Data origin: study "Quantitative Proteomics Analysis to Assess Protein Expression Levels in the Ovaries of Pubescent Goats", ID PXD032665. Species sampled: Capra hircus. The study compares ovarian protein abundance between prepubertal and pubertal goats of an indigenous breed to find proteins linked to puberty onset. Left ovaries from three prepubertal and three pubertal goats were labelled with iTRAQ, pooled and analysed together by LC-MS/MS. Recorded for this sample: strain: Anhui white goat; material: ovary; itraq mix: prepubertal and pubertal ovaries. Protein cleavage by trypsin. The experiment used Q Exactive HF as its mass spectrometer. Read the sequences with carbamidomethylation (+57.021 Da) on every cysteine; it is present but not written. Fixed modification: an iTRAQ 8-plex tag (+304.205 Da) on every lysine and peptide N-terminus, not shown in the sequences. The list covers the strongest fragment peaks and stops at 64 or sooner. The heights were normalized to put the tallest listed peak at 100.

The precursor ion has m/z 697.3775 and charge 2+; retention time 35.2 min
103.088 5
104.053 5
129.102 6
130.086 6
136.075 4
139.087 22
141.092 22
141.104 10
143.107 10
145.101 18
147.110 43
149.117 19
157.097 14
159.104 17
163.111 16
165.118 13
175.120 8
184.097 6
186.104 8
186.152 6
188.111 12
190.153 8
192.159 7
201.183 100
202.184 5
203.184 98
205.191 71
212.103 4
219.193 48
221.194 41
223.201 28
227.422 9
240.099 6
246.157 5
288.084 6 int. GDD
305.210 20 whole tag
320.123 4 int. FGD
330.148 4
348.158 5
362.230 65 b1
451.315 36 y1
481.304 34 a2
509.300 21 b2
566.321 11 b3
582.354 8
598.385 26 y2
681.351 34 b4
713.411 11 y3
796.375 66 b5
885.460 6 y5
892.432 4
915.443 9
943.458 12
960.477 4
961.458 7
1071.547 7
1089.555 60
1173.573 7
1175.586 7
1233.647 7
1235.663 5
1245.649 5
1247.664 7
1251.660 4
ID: GFGDDFK
Match confidence: 99%
Modifications: only the fixed ones; Molecular formula: C50[13C]14H96N14[15N]2O18; Monoisotopic mass: 1392.7499 Da; Precursor mass error: -6.8 ppm; Intensity explained: 28%; Cleavages seen: 6 of 6; Organism: Capra hircus; Observed mass: 1392.740 Da